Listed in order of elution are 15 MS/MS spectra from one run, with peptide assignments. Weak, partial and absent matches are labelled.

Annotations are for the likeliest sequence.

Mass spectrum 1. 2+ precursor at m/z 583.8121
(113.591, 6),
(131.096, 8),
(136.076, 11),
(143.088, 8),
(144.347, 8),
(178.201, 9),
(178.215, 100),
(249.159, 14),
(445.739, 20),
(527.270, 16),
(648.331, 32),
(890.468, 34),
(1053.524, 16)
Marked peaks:
  136.08 imm Y
  249.16 a2
  445.74 y6^2
  527.27 y7^2
  648.33 y5
  890.47 y6
  1053.52 y7
Potential peptides:
1) IYK(gg)TDREK (90%)
Modifications: a diglycine remnant of ubiquitin on K3
Formula: C50H83N15O17

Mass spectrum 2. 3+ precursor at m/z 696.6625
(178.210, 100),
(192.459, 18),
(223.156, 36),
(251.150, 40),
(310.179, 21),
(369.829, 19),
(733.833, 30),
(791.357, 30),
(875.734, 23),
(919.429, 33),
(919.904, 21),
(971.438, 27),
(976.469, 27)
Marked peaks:
  223.16 a2
  251.15 b2
  310.18 y2
  733.83 b11^2
  919.43 y14^2
  971.44 y8
Potential peptides:
1) HLNK(gg)MQNHGYENPTYK (90%)
Modifications: a diglycine remnant of ubiquitin on K4
Formula: C90H134N28O28S

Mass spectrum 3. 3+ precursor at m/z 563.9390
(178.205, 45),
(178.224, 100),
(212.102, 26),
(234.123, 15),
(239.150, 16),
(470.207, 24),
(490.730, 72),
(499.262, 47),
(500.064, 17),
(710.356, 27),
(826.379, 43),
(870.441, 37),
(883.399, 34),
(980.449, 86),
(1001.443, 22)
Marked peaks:
  212.10 int(PN)
  470.21 y3
  490.73 y8^2
  499.26 b3
  710.36 b5
  826.38 y6
  883.40 y7
  980.45 y8
Potential peptides:
1) K(gg)QQPNPGNELC(cam)YK (90%)
Modifications: a diglycine remnant of ubiquitin on K1 and carbamidomethylation on C11
Formula: C71H112N22O24S

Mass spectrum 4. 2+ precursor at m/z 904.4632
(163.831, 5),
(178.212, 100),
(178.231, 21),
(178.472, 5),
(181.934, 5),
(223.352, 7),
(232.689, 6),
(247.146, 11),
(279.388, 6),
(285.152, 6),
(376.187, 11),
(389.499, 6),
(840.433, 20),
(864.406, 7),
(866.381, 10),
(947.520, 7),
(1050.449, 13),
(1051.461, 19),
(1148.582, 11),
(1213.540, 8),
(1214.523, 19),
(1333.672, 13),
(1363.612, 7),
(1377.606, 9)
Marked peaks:
  247.15 b2
  376.19 b3
  947.52 y7
  1148.58 y9
  1333.67 y11
Potential peptides:
1) VFEVNASNLEK(gg)QTSK (80%)
2) VFEVNASNLEKQTSK(gg) (10%)
Same sequence; the site is what is uncertain.

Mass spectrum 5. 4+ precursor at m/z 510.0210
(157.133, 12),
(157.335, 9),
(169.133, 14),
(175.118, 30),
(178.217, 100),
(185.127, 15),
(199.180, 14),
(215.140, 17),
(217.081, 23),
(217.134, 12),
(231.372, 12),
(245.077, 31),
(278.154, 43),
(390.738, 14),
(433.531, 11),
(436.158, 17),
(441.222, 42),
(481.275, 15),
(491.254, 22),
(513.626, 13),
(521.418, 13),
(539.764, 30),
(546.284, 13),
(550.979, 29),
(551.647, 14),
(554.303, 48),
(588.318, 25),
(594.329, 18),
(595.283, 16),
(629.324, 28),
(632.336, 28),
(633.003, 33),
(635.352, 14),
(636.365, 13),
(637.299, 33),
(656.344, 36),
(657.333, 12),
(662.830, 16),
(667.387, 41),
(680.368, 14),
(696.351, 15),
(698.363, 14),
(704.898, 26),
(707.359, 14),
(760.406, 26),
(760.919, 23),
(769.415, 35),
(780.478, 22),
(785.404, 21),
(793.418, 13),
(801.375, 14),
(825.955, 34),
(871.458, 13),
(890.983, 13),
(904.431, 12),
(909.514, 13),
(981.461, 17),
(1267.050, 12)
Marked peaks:
  175.12 y1
  390.74 y6^2
  441.22 y3
  550.98 y12^3
  554.30 y4
  629.32 int(EK(gg)EK)
  632.34 y14^3
  667.39 y5
  704.90 y10^2
  760.41 y11-18^2
  760.92 y11-17^2
  769.42 y11^2
  780.48 y6
  825.96 y12^2
  909.51 y7
Potential peptides:
1) AADEIEK(gg)EKELLIHER (65%)
2) AADEIEKEK(gg)ELLIHER (35%)
Same sequence; the site is what is uncertain.

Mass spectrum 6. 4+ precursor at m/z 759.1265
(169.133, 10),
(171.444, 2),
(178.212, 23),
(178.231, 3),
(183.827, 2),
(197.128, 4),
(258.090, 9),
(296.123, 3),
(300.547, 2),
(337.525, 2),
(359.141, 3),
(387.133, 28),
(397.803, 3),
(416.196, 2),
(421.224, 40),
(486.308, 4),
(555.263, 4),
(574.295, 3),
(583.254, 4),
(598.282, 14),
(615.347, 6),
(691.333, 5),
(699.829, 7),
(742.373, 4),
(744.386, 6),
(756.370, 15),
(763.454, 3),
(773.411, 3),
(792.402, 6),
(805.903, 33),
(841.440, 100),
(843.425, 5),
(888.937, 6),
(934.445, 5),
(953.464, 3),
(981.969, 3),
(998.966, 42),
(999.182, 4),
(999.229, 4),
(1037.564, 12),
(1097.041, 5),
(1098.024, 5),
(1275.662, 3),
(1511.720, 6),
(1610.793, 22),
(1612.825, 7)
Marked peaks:
  169.13 int(VP-28)
  197.13 int(VP)
  258.09 int(PC(cam))
  387.13 int(PC(cam)E)
  421.22 y6^2
  486.31 y3
  583.25 int(PC(cam)EPV)
  615.35 y4
  699.83 b13^2
  744.39 y5
  756.37 b14^2
  805.90 b15^2
  841.44 y6
  934.45 b17^2
  998.97 b18^2
  1037.56 y8
  1097.04 b20^2
  1511.72 b14
  1610.79 b15
Potential peptides:
1) AKDTSSEEVNLSHIVPC(cam)EPVPEEKPK(gg) (45%)
2) AKDTSSEEVNLSHIVPC(cam)EPVPEEK(gg)PK (40%)
Same sequence; the site is what is uncertain.

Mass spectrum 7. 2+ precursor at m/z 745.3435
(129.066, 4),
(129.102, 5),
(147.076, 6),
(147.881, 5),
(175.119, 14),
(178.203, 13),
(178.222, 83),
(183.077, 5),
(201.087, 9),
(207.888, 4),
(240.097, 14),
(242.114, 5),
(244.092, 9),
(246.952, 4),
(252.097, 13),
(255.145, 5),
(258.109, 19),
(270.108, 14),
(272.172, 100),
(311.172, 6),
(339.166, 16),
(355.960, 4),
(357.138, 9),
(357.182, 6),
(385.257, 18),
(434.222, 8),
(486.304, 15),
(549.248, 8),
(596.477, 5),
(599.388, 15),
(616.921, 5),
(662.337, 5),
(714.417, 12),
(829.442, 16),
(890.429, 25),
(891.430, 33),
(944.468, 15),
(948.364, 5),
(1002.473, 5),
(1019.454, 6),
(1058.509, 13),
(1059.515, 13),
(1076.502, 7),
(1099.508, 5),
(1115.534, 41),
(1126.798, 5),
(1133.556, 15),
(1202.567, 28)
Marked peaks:
  175.12 y1
  183.08 b2-18
  201.09 b2
  255.15 y2-17
  270.11 b3-18
  272.17 y2
  357.14 b4-18
  385.26 y3
  486.30 y4
  599.39 y5
  714.42 y6
  829.44 y7
  944.47 y8
  1058.51 y9
  1059.52 y9 13C
  1115.53 y10
  1202.57 y11
Potential peptides:
1) (ac)-ASSSGNDDDLTIPR (99%)
Modifications: acetylation on the N-terminus
Formula: C59H96N18O27

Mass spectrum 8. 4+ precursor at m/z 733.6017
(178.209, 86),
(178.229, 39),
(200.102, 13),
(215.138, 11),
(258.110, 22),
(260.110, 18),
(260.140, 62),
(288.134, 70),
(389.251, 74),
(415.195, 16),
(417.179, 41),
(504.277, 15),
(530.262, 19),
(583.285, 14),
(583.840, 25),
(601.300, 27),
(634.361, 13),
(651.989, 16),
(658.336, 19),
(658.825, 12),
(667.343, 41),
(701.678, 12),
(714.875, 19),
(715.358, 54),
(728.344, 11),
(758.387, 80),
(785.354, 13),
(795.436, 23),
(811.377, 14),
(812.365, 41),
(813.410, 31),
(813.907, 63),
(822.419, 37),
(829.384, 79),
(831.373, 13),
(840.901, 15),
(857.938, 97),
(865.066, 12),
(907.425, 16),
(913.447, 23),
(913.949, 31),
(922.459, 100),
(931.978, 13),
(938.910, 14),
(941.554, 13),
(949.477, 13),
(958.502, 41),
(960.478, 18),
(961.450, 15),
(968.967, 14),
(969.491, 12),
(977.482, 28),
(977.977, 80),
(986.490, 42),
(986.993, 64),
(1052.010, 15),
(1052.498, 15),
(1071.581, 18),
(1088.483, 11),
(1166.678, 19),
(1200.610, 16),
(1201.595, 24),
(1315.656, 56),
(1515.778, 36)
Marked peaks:
  200.10 int(AQ)
  258.11 int(QE)
  260.14 a2
  288.13 b2
  389.25 y2
  417.18 b3
  504.28 y3
  530.26 b4
  583.29 b5-18
  601.30 b5
  658.34 y9^2
  667.34 y4
  701.68 y16^3
  714.88 y10^2
  758.39 y11^2
  795.44 y5
  811.38 b7-18
  812.37 b7-17
  813.41 y12-18^2
  813.91 y12-17^2
  822.42 y12^2
  829.38 b7
  857.94 y13^2
  913.45 y14-18^2
  913.95 y14-17^2
  922.46 y14^2
  958.50 y6
  977.48 y15-18^2
  977.98 y15-17^2
  986.49 y15^2
  986.99 y15^2 13C
  1052.01 y16^2
  1071.58 y7
  1088.48 b9
  1315.66 y9
  1515.78 y11
Potential peptides:
1) TWELANNMQEAQSIDEIYKYDK(gg)K (98%)
Modifications: a diglycine remnant of ubiquitin on K22
Formula: C128H195N33O44S

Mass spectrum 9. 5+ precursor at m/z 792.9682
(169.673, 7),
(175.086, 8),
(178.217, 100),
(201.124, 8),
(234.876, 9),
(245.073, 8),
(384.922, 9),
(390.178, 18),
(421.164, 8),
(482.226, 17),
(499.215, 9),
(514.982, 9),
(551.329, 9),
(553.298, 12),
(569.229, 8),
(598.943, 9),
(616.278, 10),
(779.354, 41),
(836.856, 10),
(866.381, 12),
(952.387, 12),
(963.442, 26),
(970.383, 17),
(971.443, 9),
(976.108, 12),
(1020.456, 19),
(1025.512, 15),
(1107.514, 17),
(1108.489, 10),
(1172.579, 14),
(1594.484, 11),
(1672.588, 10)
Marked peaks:
  390.18 y6^2
  482.23 int(PSPAE)
  553.30 int(PEGVAV)
  569.23 b4
  779.35 y6
  866.38 y7
  963.44 y8
  970.38 b8
  1020.46 y9
Potential peptides:
1) HHYMDGQTPC(cam)LFVSSK(gg)ADLPEGVAVSGPSPAEFC(cam)R (60%)

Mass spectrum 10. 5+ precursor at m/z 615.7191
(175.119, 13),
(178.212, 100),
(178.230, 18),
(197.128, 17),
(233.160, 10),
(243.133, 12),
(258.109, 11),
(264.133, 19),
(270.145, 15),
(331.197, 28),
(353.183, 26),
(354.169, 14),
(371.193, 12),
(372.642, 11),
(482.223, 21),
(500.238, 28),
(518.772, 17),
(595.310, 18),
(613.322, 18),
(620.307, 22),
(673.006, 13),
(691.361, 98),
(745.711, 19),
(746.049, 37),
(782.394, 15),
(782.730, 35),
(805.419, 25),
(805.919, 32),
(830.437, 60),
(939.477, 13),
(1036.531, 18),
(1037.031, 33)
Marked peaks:
  197.13 int(PV)
  243.13 b2
  258.11 int(QE)
  331.20 y3
  353.18 b3-18
  354.17 b3-17
  371.19 b3
  482.22 b4-18
  500.24 b4
  595.31 b5-18
  613.32 b5
  620.31 y6
  691.36 y17^3
  745.71 y18^3
  746.05 y18^3 13C
  805.42 y13^2
  805.92 y13^2 13C
  1036.53 y17^2
  1037.03 y17^2 13C
Potential peptides:
1) ELQELVQYPVEHPDK(gg)FLKFGMTPSK (65%)
2) ELQELVQYPVEHPDKFLK(gg)FGMTPSK (20%)
Same sequence; the site is what is uncertain.

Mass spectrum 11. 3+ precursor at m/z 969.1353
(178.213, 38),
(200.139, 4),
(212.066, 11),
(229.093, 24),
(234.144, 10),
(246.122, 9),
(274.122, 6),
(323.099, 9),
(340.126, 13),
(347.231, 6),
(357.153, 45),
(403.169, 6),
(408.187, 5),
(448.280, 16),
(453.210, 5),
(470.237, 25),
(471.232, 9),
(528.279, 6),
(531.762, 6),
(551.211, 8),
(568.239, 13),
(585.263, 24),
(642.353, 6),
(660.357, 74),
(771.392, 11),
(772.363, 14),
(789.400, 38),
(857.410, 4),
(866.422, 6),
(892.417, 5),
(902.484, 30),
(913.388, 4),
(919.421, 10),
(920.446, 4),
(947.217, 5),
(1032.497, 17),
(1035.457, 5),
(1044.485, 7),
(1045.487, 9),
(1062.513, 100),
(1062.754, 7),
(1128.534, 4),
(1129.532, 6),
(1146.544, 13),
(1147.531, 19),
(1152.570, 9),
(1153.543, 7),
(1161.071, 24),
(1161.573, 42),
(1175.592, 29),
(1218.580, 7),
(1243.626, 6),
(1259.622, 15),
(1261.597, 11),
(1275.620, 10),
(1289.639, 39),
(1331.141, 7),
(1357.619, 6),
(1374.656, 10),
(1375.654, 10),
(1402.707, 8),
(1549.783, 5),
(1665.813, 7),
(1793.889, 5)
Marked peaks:
  212.07 b2-17
  229.09 b2
  234.14 y2
  274.12 int(IC(cam))
  340.13 b3-17
  347.23 y3
  357.15 b3
  448.28 y4
  453.21 b4-17
  470.24 b4
  528.28 int(PTSK(gg))
  531.76 y9^2
  568.24 b5-17
  585.26 b5
  642.35 y6-18
  660.36 y6
  771.39 y7-18
  772.36 y7-17
  789.40 y7
  902.48 y8
  1045.49 y9-17
  1062.51 y9
  1152.57 y19-17^2
  1161.07 y19^2
  1161.57 y19^2 13C
  1175.59 y10
  1218.58 y20^2
  1289.64 y11
  1402.71 y12
  1549.78 y13
  1793.89 y15
Potential peptides:
1) NNQLDPTSK(gg)EDFLNIC(cam)IEPDTISK (99%)
Modifications: a diglycine remnant of ubiquitin on K9 and carbamidomethylation on C16
Formula: C123H197N33O46S

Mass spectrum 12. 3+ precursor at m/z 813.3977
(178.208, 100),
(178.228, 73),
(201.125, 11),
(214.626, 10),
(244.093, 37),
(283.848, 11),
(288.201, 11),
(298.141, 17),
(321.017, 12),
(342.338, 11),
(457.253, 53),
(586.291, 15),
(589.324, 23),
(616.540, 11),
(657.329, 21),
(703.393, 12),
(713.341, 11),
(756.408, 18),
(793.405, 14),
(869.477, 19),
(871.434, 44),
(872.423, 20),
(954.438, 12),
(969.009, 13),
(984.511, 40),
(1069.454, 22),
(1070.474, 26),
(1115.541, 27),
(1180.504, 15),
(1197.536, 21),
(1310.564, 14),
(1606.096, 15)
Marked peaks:
  244.09 b2
  298.14 int(AEP)
  457.25 y4
  586.29 y5
  657.33 y6
  756.41 y7
  871.43 y8
  984.51 y9
  1115.54 y10
Potential peptides:
1) DQYANYVVQK(gg)MIDVAEPGQR (90%)
Modifications: a diglycine remnant of ubiquitin on K10
Formula: C105H164N30O35S

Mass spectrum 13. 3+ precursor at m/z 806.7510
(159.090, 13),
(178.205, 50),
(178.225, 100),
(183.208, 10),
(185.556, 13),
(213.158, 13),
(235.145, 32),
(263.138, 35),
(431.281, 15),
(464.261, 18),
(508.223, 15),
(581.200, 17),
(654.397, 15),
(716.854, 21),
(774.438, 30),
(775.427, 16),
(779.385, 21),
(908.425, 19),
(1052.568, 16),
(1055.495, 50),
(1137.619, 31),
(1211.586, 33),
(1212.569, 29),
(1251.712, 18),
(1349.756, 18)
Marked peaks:
  159.09 imm W
  464.26 y4
  654.40 b5
  779.39 y6
  908.43 y7
  1055.50 y8
  1211.59 y10
Potential peptides:
1) AK(gg)QIVWNGPVGVFEWEAFAR (90%)
Modifications: a diglycine remnant of ubiquitin on K2
Formula: C114H164N30O29

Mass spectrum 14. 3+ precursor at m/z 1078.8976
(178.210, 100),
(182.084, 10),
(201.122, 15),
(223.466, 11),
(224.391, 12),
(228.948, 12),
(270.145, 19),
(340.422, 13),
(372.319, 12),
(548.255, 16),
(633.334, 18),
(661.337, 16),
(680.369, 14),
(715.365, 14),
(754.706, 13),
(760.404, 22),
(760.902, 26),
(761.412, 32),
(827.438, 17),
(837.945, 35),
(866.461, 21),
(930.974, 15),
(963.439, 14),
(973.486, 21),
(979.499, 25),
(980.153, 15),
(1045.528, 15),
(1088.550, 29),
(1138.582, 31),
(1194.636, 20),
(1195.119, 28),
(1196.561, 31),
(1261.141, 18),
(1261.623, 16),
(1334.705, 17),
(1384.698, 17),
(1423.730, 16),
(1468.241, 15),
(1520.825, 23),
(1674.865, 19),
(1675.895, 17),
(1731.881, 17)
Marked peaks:
  201.12 b2
  270.15 int(PAT)
  548.26 int(PATFM)
  661.34 int(PATFML)
  760.90 y12^2
  837.95 y14^2
  866.46 y15^2
  930.97 y16^2
  979.50 y17-18^2
  1088.55 y19^2
  1194.64 y21^2
  1423.73 y11
  1468.24 y26^2
  1520.83 y12
  1674.87 y14
  1731.88 y15
Potential peptides:
1) LSVPATFMLVSLDEGPGPPIKYQYAELGK(gg) (90%)
Modifications: a diglycine remnant of ubiquitin on K29
Formula: C149H232N34O44S

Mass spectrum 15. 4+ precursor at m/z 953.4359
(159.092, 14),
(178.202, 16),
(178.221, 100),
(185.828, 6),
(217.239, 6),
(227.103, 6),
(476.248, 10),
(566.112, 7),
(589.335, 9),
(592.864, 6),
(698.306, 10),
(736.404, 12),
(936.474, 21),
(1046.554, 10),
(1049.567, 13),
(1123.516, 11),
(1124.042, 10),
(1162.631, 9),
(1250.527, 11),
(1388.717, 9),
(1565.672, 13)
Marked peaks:
  159.09 imm W
  227.10 int(EP)
  476.25 y4
  589.34 y5
  736.40 y6
  936.47 y8
  1049.57 y9
  1123.52 y19^2
  1162.63 y10
  1250.53 b10
  1388.72 y12
  1565.67 b12
Potential peptides:
1) WK(gg)GFTDADNTWEPEENLDC(cam)PELIEAFLNSQK (90%)
Modifications: a diglycine remnant of ubiquitin on K2 and carbamidomethylation on C19
Formula: C168H244N42O58S

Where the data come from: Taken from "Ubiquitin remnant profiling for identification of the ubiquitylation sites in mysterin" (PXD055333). The sample was obtained from Homo sapiens. Proteolysis: trypsin. Measured on Orbitrap Fusion Lumos (HCD).